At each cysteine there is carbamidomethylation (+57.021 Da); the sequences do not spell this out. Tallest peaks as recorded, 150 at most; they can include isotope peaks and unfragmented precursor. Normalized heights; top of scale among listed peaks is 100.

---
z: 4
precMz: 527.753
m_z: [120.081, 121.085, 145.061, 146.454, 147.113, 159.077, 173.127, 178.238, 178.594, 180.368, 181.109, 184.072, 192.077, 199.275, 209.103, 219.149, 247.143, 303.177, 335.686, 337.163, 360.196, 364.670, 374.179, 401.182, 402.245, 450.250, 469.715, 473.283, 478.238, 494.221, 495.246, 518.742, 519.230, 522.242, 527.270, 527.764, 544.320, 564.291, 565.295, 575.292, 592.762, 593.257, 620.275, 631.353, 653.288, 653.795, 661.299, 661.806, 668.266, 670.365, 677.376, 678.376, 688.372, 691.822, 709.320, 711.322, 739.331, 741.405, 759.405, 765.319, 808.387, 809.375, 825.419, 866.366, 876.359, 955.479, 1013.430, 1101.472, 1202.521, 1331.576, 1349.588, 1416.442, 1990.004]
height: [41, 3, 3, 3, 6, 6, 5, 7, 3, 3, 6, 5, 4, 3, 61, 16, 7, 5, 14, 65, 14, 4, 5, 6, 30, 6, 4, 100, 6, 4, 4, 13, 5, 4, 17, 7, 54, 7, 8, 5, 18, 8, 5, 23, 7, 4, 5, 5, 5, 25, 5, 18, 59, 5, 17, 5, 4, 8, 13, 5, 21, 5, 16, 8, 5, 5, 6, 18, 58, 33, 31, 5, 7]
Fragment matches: 402.245: y_3 | 473.283: y_4 | 544.320: y_5 | 631.353: y_6 | 688.372: y_7 | 759.405: y_8 | 209.103: b_2 | 337.163: b_3 | 620.275: b_6 | 1101.472: b_10 | 1202.521: b_11 | 1349.588: b_12 | 739.331: b_14 2+ | 670.365: y_7-H2O | 335.686: y_7-H2O 2+ | 741.405: y_8-H2O | 592.762: b_11-H2O 2+ | 1331.576: b_12-H2O | 181.109: a_2 | 145.061: internal-GS | 159.077: internal-SA | 120.081: Imm-F | 121.085: Imm-F isotope
Possible identities:
  AHQPADTHQDTFAGSAANRI, firm, 99%
Mods: none
Calculated monoisotopic mass: 2106.9831 Da
Intensity explained: 66%
Protein match: Transcriptional activator protein Pur-alpha isoform X8 (LOC113496196, A0A7E5VSM4)
Observed mass: 2106.983 Da

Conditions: The study covers Spodoptera frugiperda and Trichoplusia ni. Sample details: strain: High Five; material: cells; extract: tryptic peptides, high pH reversed-phase prefractionated; method: MaxQuant Andromeda peak list, HCD FTMS. The digestion used trypsin. Fragments with a clear isotope pattern were recalculated as singly charged ions.